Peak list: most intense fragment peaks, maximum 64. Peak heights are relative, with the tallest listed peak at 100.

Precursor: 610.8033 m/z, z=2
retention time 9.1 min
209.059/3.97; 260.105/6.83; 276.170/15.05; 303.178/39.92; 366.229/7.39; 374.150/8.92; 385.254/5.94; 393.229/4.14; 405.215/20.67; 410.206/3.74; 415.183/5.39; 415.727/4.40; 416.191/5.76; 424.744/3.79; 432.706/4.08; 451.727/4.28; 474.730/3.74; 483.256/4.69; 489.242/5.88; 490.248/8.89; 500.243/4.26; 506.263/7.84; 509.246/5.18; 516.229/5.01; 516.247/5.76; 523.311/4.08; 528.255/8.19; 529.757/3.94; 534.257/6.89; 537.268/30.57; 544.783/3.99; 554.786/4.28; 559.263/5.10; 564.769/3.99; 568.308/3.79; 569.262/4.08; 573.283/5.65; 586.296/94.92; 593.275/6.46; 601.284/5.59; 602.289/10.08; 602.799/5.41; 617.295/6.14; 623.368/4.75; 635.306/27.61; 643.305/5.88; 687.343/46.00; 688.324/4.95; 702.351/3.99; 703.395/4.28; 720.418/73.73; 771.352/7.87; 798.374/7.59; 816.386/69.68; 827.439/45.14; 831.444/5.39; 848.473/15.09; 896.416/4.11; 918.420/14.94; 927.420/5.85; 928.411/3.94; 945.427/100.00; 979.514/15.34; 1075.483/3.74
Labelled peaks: 303.178 is y2, 489.242 is y4, 586.296 is y5, 687.343 is y6, 816.386 is y7, 945.427 is y8, 537.268 is y9(2+), 276.170 is b2, 405.215 is b3, 534.257 is b4, 635.306 is b5, 918.420 is b8, 798.374 is y7-H2O, 927.420 is y8-H2O, 928.411 is y8-NH3, 528.255 is y9-H2O(2+), 516.247 is b4-H2O, 617.295 is b5-H2O, 506.263 is a4, 602.289 is prec-NH3(2+)
Top candidate: FKEETPADQR (0.99)
Modifications: none | Chemical formula: C52H81N15O19 | Monoisotopic mass: 1219.5833 Da | Precursor mass error: +7.1 ppm | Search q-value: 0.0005 | Residues whose order the peaks leave open: A7-D8, Q9-R10

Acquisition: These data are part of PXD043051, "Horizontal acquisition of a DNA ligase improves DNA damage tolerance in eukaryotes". The biological source of the sample is Adineta vaga. Proteins were proteolysed with trypsin. MS instrument: timsTOF Pro.